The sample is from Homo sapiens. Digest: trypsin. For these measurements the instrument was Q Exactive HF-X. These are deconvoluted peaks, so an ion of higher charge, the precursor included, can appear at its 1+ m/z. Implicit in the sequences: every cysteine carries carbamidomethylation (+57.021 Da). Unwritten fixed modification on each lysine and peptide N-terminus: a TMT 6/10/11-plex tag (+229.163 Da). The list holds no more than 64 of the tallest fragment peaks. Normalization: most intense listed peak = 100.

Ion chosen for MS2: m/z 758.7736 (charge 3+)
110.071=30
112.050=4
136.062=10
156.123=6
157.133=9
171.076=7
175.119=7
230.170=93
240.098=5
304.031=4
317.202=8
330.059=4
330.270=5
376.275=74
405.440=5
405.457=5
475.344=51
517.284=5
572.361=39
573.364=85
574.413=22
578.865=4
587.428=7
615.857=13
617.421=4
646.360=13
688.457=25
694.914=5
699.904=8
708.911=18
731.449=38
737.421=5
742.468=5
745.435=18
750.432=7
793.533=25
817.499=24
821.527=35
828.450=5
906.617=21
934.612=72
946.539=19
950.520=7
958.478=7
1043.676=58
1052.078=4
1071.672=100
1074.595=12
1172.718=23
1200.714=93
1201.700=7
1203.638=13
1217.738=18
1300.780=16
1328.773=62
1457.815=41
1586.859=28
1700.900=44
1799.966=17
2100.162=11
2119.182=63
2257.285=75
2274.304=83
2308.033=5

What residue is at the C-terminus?
K = lysine.

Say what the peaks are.
110.071 imm. H
230.170 cleaved tag
376.275 y1
475.344 y2
574.413 y3
587.428 b1
688.457 y4
793.533 a3
817.499 y5
821.527 b3
906.617 a4
934.612 b4
946.539 y6
1043.676 a5
1071.672 b5
1074.595 y7
1172.718 a6
1200.714 b6
1203.638 y8
1300.780 a7
1328.773 b7
1457.815 b8
1586.859 b9
1700.900 b10
1799.966 b11
2274.304 prec

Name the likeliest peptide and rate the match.
KSFLHEQEENVVK (99%)

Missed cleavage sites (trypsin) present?
Total missed: 1 (after K1).

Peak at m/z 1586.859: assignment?
The identity of the m/z 1586.859 peak is b9: the first 9 residues (KSFLHEQEE), charge 1+.